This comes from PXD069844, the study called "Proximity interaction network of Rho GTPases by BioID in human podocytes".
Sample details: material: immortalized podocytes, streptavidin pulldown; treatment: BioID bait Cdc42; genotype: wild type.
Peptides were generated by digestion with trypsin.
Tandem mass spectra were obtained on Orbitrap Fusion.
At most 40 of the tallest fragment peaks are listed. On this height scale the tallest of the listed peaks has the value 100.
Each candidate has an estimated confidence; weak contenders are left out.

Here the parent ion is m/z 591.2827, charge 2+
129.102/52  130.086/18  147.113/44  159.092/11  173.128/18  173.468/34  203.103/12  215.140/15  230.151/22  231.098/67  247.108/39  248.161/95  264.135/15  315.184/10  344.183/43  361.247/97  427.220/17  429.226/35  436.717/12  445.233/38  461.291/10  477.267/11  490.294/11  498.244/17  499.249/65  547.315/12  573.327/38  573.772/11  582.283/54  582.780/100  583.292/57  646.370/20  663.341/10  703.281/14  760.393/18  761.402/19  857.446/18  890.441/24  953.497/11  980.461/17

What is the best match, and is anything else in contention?
QYEDGQWKK [almost certain]

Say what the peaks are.
129.10	y1-H2O
130.09	y1-NH3
147.11	y1
159.09	imm. W
264.14	a2
436.72	y7-H2O^2
461.29	y3
582.28	precursor-H2O^2
582.78	precursor-NH3^2
646.37	y5
703.28	b6-H2O
761.40	y6
890.44	y7

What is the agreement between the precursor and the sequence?
m/z (calc) = 591.2829; error = -0.4 ppm.

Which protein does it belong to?
Myosin phosphatase Rho-interacting protein (MPRIP, Q6WCQ1), residues 397 to 405.

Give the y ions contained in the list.
y1, y3, y5, y6 and y7.